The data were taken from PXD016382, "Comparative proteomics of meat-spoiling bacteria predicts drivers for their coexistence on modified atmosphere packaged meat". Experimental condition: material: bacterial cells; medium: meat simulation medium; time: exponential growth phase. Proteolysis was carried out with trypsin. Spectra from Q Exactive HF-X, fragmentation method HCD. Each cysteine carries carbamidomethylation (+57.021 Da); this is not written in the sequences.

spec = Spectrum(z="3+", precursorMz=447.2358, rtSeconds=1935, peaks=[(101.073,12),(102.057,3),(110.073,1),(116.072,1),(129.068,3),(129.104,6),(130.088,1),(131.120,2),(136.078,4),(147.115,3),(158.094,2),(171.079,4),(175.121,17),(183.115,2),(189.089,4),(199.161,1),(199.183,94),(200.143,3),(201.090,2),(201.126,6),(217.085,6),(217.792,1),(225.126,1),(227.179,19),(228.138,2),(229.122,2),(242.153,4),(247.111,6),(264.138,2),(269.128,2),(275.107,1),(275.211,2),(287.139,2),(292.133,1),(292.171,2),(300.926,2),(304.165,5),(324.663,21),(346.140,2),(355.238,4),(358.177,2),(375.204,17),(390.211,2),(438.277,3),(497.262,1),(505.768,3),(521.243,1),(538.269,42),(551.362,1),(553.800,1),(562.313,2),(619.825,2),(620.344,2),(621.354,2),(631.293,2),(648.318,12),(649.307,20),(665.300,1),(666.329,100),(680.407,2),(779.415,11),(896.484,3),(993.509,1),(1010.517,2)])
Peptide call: TDLNSEEIYKK - 90%
Precursor error: +14.1 ppm; Bonds covered: 9 of 10; Measured neutral mass: 1338.686 Da
Fragment assignments: y1 (147.115), y2 (275.211), y3 (438.277), y4 (551.362), y5 (680.407), y7 (896.484), y8 2+ (505.768), y9 2+ (562.313), y10 2+ (619.825), b2 (217.085), y1-H2O (129.104), y1-NH3 (130.088), y8-NH3 (993.509), y9-NH3 2+ (553.800), a2 (189.089), Imm-E (102.057), Imm-Y (136.078)
Likely interfering peptide: LIQYAER [z=2] - y1 (175.121), b2 (227.179), y2 (304.165), b3 (355.238), y3 (375.204), y4 (538.269), y5 (666.329), y6 (779.415)